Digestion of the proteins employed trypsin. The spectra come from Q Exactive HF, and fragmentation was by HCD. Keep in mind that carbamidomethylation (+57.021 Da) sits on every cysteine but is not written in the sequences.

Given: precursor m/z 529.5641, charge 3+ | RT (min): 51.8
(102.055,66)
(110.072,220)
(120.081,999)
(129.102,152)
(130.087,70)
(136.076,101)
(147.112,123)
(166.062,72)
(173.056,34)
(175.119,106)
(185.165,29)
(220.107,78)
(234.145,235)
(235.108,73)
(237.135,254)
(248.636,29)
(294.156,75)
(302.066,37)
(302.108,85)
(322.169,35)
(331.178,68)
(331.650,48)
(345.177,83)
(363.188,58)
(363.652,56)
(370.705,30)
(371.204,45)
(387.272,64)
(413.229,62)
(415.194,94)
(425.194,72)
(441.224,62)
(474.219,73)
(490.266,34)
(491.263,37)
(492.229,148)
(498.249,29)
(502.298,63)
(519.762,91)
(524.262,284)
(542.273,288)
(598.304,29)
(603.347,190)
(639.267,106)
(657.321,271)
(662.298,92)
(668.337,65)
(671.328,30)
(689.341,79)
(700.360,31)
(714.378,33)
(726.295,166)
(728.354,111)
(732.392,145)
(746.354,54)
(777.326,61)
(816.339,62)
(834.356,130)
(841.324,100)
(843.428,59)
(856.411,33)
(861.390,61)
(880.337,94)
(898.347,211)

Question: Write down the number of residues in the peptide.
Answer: Length: 14 residues.

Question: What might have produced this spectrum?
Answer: VHGFTFGDSM(ox)EESK (99%)

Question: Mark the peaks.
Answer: {"imm E": 102.055, "imm H": 110.072, "imm F": 120.081, "y1-H2O": 129.102, "y1-NH3": 130.087, "y1": 147.112, "int GD": 173.056, "y2": 234.145, "b2": 237.135, "b3": 294.156, "b6++": 345.177, "y3": 363.188, "y6++": 363.652, "a4": 413.229, "b4": 441.224, "y4-H2O": 474.219, "y4": 492.229, "b5-H2O": 524.262, "b5": 542.273, "y5": 639.267, "y6-CH4SO": 662.298, "b6-H2O": 671.328, "b6": 689.341, "y6": 726.295, "b7-H2O": 728.354, "y7-CH4SO": 777.326, "y7": 841.324, "b8": 861.390, "y8-H2O": 880.337, "y8": 898.347}
Looks chimeric with: REELEAQETDLVR [z=3] - y1 175.119, y3 387.272, b3 415.194, y4 502.298, y5 603.347, b5 657.321, y6 732.392, b7 856.411